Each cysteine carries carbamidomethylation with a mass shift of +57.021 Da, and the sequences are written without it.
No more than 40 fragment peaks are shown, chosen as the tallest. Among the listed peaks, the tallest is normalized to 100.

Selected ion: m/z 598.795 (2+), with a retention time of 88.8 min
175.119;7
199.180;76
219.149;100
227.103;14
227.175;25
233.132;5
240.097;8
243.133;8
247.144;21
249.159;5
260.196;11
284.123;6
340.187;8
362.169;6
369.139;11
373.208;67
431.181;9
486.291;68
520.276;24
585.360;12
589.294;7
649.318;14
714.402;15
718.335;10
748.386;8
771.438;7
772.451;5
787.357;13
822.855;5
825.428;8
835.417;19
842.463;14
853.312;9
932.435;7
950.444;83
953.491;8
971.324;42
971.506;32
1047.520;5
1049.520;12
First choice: FVDSVEFPEK
Match probability: 0.99
Modified residues: none; Formula: C56H81N11O18; Theoretical neutral mass: 1195.5761 Da; Cleavages seen: 7 of 9; Protein: Heterodisulfide reductase (hdrD, O67093); Location: 347-356
Peak identities: a2 at 219.149 | int PE at 227.103 | b2 at 247.144 | b3 at 362.169 | y3 at 373.208 | y4 at 520.276 | y5 at 649.318 | y6 at 748.386 | y7 at 835.417 | y8-H2O at 932.435 | y8 at 950.444 | y9 at 1049.520
Likely also present: LLEQEVPEIK (2+), giving b2 at 227.175 | y2 at 260.196 | y4 at 486.291 | y5 at 585.360 | y6 at 714.402 | y7 at 842.463 | y8 at 971.506

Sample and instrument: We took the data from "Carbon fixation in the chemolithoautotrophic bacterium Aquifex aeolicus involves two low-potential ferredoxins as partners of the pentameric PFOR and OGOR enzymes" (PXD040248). Sampled organism(s): Aquifex aeolicus. The sample: strain: VF5; material: cells; medium: SME mineral medium with thiosulfate under H2/CO2; time: late exponential phase; extract: total protein extract (5% SDS), S-Trap digestion. Cleavage enzyme: trypsin. Spectra from Q Exactive, fragmentation method HCD.